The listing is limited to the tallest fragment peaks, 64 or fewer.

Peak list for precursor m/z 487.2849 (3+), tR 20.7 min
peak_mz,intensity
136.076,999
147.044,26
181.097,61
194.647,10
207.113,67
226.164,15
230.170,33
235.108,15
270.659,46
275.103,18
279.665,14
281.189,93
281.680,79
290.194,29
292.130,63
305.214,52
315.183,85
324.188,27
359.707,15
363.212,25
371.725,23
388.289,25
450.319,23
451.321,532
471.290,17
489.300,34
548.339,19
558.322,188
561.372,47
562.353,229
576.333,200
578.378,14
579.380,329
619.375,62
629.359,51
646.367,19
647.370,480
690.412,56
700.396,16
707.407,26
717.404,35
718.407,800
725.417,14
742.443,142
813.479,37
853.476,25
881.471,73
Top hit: (tmtpro)-PSSAAYQK(tmtpro) 99%
Molecular formula: C53[13C]14H108N12[15N]4O19
Error: +0.1 ppm
Matched intensity: 89%
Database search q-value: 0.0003
Source protein: Syndecan-2 (Sdc2, P43407)
Location: 187-194
Protein's organism: Mus musculus
Neutral mass: 1458.833 Da
Peak identities: imm(Y) 136.076 | internal AY-CO 207.113 | y(1)²⁺ 226.164 | internal AY 235.108 | y(2)-NH3²⁺ 281.680 | y(2)²⁺ 290.194 | internal YQ 292.130 | cleaved tag 305.214 | y(3)-NH3²⁺ 363.212 | y(3)²⁺ 371.725 | y(1) 451.321 | b(2)-H2O 471.290 | b(2) 489.300 | a(3) 548.339 | b(3)-H2O 558.322 | y(2)-H2O 561.372 | y(2)-NH3 562.353 | b(3) 576.333 | y(2) 579.380 | a(4) 619.375 | b(4)-H2O 629.359 | b(4) 647.370 | a(5) 690.412 | b(5)-H2O 700.396 | b(5) 718.407 | y(3)-NH3 725.417 | y(3) 742.443 | y(4) 813.479 | a(6) 853.476 | b(6) 881.471

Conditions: Sample species: Mus musculus. Experimental condition: extract: streptavidin-enriched biotinylated proteins; fraction: fraction 7. Enzyme used for proteolysis: trypsin. Precursor fragmentation: HCD.